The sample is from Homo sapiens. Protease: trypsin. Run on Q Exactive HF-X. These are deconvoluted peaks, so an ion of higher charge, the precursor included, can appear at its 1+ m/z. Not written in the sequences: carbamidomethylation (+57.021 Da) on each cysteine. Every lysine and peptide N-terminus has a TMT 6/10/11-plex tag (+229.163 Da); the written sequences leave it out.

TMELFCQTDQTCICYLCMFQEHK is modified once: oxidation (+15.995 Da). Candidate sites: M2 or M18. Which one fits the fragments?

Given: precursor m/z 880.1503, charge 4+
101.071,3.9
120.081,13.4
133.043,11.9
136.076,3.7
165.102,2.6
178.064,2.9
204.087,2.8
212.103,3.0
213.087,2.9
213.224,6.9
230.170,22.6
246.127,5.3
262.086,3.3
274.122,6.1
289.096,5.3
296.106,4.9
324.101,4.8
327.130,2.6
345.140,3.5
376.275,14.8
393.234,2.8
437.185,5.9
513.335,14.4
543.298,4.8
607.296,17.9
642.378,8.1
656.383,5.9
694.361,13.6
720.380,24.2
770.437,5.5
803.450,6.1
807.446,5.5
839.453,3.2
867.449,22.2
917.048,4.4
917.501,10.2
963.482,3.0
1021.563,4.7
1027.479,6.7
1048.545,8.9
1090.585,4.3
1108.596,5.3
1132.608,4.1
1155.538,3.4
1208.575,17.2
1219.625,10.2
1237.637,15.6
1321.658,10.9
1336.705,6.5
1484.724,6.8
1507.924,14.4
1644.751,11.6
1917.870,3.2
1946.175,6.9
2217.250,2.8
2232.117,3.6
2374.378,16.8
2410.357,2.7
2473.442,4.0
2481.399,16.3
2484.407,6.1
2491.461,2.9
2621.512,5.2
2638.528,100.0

So it is M2: TM(ox)ELFCQTDQTCICYLCMFQEHK. The evidence from b3 at 607.296, b4 at 720.380 and b5 at 867.449 fits M2 and not M18.

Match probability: 0.99
Fragment matches: 376.275 [y1], 513.335 [y2], 642.378 [y3], 770.437 [y4], 917.501 [y5], 1048.545 [y6], 1208.575 [y7], 1321.658 [y8], 1484.724 [y9], 1644.751 [y10], 1917.870 [y12], 607.296 [b3], 720.380 [b4], 867.449 [b5], 1027.479 [b6], 1155.538 [b7], 543.298 [b3-CH4SO], 656.383 [b4-CH4SO], 803.450 [b5-CH4SO], 963.482 [b6-CH4SO], 839.453 [a5], 327.130 [internal QTD-H2O], 345.140 [internal QTD], 437.185 [internal ICY], 101.071 [imm Q], 120.081 [imm F], 133.043 [imm C(cam)], 136.076 [imm Y], 230.170 [intact tag]